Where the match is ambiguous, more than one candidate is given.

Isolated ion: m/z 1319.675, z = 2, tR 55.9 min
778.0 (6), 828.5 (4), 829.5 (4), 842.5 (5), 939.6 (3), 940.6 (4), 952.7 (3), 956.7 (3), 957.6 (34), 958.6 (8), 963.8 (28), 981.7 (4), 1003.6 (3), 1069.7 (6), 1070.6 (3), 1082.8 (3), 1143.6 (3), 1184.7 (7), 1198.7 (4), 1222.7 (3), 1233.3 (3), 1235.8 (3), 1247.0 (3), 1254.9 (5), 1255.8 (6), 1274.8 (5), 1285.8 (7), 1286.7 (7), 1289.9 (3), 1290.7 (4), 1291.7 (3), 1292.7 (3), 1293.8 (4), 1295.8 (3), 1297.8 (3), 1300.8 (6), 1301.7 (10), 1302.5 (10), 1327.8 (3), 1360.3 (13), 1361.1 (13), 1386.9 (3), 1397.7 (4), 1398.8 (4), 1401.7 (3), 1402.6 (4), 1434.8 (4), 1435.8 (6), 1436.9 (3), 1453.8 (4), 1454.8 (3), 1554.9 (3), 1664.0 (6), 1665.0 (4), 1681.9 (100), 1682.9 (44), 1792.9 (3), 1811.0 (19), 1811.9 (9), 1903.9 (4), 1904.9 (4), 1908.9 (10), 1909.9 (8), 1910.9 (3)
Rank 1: EQLVQDLEEAREELAAAQGAAAVAR, 90%
Modifications: none
Chemical formula: C110H184N34O41
Monoisotopic mass: 2637.3358 Da
Explained intensity: 15%
Bond coverage: 6 of 24
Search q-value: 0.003
Source protein: Uncharacterized protein (CHLRE_17g720450v5, A0A2K3CQA7)
Protein positions: 167-191
Organism: Chlamydomonas reinhardtii
Peak assignments: y16^2 778.0 | y11 956.7 | y19^2 963.8 | y12 1069.7 | y12 13C 1070.6 | y13 1198.7 | b11-18 1293.8 | y14 1327.8 | y16 1554.9 | y19-17 1908.9 | y19-17 13C 1909.9

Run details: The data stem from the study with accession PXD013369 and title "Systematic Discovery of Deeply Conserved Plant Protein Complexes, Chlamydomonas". The sample originates from Chlamydomonas reinhardtii. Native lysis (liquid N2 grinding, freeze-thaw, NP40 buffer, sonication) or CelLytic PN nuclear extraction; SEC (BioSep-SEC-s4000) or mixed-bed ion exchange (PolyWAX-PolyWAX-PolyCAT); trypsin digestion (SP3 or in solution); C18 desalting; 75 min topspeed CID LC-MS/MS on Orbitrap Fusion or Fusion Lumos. Sample details: run type: fraction series; material: whole cells; fraction: 50. The peptides result from digestion with trypsin. Peptides were fragmented with CID. Expect fragment mass errors of up to 0.5 m/z.